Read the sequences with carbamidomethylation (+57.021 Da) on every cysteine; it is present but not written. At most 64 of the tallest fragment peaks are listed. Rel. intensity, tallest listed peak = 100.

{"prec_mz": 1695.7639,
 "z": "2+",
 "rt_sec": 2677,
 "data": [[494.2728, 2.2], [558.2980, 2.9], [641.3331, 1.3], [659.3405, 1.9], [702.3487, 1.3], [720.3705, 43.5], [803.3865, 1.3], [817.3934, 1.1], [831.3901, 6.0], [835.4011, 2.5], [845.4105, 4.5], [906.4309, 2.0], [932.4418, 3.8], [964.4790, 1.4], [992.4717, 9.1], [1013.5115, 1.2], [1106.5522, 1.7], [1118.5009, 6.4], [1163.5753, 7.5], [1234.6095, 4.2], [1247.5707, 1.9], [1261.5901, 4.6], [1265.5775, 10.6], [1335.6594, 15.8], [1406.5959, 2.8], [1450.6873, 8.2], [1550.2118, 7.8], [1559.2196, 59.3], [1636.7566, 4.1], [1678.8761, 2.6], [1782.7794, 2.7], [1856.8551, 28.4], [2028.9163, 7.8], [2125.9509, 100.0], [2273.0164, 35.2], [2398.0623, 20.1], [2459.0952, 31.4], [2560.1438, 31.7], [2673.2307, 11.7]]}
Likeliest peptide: SGEPPSYLTGEFPGDYGWDTAGLSADPETFAR - 99%
PTMs: none | Formula: C152H212N36O53 | Calculated mass: 3389.5000 Da | Bonds covered: 19 of 31 | Specificity: one end was not made by the enzyme | Residues the ladder does not order: S1-E3, P4-Y7, G10-E11, G14-D15, Y16-G17, P27-E28, T29-R32
Peak identities: 494.2728 -> y4+, 558.2980 -> PPSYL internal, 659.3405 -> PPSYLT internal, 720.3705 -> y6+, 817.3934 -> y7-H2O+, 831.3901 -> b8+, 835.4011 -> y7+, 906.4309 -> y8+, 932.4418 -> b9+, 1106.5522 -> y10+, 1118.5009 -> b11+, 1163.5753 -> y11+, 1234.6095 -> y12+, 1247.5707 -> b12-H2O+, 1265.5775 -> b12+, 1335.6594 -> y13+, 1450.6873 -> y14+, 1550.2118 -> y29-H2O++, 1559.2196 -> y29++, 1636.7566 -> y15+, 1856.8551 -> y17+, 2028.9163 -> y19+, 2125.9509 -> y20+, 2273.0164 -> y21+, 2398.0623 -> b23+, 2459.0952 -> y23+, 2560.1438 -> y24+, 2673.2307 -> y25+

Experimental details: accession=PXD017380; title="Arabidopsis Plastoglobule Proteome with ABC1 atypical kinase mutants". Origin (species): Arabidopsis thaliana. Conditions of this sample: strain: Col-0; time: 2.5 weeks growth; medium: soil, 16 hour photoperiod. For digestion, trypsin was used. The peptides were measured on Q Exactive.